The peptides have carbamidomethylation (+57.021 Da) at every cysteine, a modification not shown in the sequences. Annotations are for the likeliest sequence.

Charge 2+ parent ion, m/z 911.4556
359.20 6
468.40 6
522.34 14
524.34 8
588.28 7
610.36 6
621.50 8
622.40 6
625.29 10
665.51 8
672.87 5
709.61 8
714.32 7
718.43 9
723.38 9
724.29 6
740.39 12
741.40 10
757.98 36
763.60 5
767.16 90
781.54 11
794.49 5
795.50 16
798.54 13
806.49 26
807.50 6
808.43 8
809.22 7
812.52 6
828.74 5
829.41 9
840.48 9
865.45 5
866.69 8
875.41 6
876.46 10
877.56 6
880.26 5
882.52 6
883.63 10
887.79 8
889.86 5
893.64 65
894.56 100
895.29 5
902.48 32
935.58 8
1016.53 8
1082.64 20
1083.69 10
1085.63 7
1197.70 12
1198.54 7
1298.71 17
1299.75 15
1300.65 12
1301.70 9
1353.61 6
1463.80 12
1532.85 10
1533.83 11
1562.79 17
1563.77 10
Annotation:
m/z 522.34: y4+
m/z 621.50: y5+
m/z 806.49: y7+
m/z 935.58: y8+
m/z 468.40: y8++
m/z 1082.64: y9+
m/z 1197.70: y10+
m/z 1298.71: y11+
m/z 718.43: y12++
m/z 1532.85: y13+
m/z 767.16: y13++
m/z 524.34: b5+
m/z 625.29: b6+
m/z 740.39: b7+
m/z 1016.53: b9+
m/z 1300.65: b12+
m/z 1463.80: b13+
m/z 1562.79: b14+
m/z 757.98: y13-H2O++
m/z 808.43: y14-H2O++
m/z 723.38: b7-NH3+ or b13-H2O++
m/z 902.48: precursor-H2O++
m/z 807.50: y7+ M+1
m/z 1083.69: y9+ M+1
m/z 1198.54: y10+ M+1
m/z 1299.75: y11+ M+1
m/z 1301.70: b12+ M+1
m/z 1533.83: y13+ M+1
m/z 1563.77: b14+ M+1
Candidate sequences:
1. STTPHTDFEGQVYVLK [99%]
Modifications: none; Formula: C82H124N20O27; Theoretical neutral mass: 1820.8945 Da; Error: +1.2 ppm; Explained intensity: 52%; Cleavages seen: 11 of 15; Neutral mass: 1820.897 Da; Specificity: one end was not made by the enzyme; Order not shown by the fragments: S1-T3, G10-Q11, L15-K16

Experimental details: The sample was sourced from Cutibacterium granulosum DSM 20700. Digestion: trypsin. How were the spectra acquired? On Orbitrap Fusion Lumos, using CID. MS2 resolution: low (0.5 m/z tolerance).